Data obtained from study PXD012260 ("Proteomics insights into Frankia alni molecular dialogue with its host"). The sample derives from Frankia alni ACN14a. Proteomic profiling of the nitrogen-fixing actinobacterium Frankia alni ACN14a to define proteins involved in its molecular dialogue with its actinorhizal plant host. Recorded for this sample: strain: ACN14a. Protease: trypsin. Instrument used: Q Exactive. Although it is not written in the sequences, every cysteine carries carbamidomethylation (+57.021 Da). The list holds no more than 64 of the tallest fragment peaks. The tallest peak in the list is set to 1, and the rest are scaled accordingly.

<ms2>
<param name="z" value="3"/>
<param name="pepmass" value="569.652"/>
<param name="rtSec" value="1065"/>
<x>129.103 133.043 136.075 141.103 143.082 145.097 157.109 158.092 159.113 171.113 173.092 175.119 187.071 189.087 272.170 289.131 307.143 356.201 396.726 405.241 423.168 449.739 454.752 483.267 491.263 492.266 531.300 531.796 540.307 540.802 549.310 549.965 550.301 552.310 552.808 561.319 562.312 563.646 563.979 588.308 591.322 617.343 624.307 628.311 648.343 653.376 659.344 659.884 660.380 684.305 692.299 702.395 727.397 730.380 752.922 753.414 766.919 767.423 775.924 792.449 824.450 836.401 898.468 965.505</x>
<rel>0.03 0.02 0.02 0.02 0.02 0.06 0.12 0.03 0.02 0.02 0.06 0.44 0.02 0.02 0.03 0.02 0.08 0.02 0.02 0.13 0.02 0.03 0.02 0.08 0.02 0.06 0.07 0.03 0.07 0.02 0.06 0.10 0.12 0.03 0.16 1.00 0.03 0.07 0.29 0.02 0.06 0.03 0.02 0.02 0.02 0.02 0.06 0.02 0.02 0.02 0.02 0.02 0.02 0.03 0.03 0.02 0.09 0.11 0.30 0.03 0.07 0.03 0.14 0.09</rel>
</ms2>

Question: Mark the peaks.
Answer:
m/z 175.119: y1 +R
m/z 588.308: y6
m/z 659.344: y7 +A
m/z 730.380: y8 +A
m/z 898.468: y10 +PA
m/z 449.739: y10^2
m/z 727.397: y16^2
m/z 775.924: y17^2 +P
m/z 483.267: b5
m/z 653.376: b7 +VA
m/z 405.241: b8^2 +R
m/z 617.343: b14^2
m/z 702.395: b16^2 +LG
m/z 766.919: b17^2 +E
m/z 157.109: y1-H2O
m/z 158.092: y1-NH3
m/z 792.449: b8-NH3
m/z 396.726: b8-NH3^2
m/z 563.646: precursor-H2O^3
m/z 563.979: precursor-NH3^3
m/z 143.082: int(AA)
m/z 171.113: int(AV)
m/z 187.071: int(GE)
m/z 767.423: b17^2 isotope

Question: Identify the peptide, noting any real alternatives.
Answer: RPASAVARPAAAGGLGER
How sure: 99%

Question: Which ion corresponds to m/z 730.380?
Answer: m/z 730.380: y8, the last 8 residues (AAGGLGER), charge 1+.

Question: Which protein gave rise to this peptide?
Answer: Uncharacterized protein (FRAAL1141, Q0RRL3), residues 330 to 347.

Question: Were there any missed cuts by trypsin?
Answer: Missed sites: 0.

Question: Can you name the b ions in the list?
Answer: b5, b7, b8, b14, b16 and b17.